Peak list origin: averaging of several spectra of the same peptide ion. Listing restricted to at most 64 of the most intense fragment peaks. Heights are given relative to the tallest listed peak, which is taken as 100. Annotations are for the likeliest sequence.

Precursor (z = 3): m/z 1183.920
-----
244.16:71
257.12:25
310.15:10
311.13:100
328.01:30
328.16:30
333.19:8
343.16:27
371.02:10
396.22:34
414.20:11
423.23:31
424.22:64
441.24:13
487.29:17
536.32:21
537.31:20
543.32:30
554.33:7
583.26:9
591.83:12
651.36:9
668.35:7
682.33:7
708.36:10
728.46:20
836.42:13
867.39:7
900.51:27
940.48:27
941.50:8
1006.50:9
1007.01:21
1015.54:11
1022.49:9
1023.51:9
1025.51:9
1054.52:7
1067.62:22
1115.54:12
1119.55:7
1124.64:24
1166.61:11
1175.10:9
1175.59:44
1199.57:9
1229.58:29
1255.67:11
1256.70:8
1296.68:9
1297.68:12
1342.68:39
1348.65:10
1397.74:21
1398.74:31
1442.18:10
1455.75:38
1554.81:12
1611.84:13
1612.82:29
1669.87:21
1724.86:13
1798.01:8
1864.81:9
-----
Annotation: 311.13 -> b3-NH3 | 244.16 -> y2 | 424.22 -> b4-NH3 | 423.23 -> b4-H2O | 1398.74 -> y14 isotope | 328.16 -> b3 | 900.51 -> y9 | 257.12 -> b2 | 536.32 -> b5-H2O | 1397.74 -> y14 | 728.46 -> y7 | 537.31 -> b5-NH3 | 487.29 -> y5 | 441.24 -> b4 | 836.42 -> b8-H2O | 1611.84 -> y16 | 591.83 -> y12 2+ | 1297.68 -> y13 isotope | 414.20 -> int. INGE | 310.15 -> b3-H2O | 1348.65 -> y26 2+ | 708.36 -> b7-NH3 | 1023.51 -> b9-NH3 | 1022.49 -> b9-H2O | 651.36 -> b6-NH3 | 1296.68 -> y13 | 668.35 -> b6 | 554.33 -> b5
Interpretation: QQALINGEWLDANN(+0.98)GEAIDVTNPANGDKLGSVPK
Posterior probability: 0.45
Other possibilities: QQALINGEWLDANNGEAIDVTNPAN(+0.98)GDKLGSVPK - 0.35; QQALINGEWLDAN(+0.98)NGEAIDVTNPANGDKLGSVPK - 0.10; none of these - 0.10
The site of the modification is ambiguous.
Protein match: Succinate-semialdehyde dehydrogenase [NADP(+)] GabD (gabD, P25526)

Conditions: Species: Escherichia coli. The peptide ions were fragmented by HCD.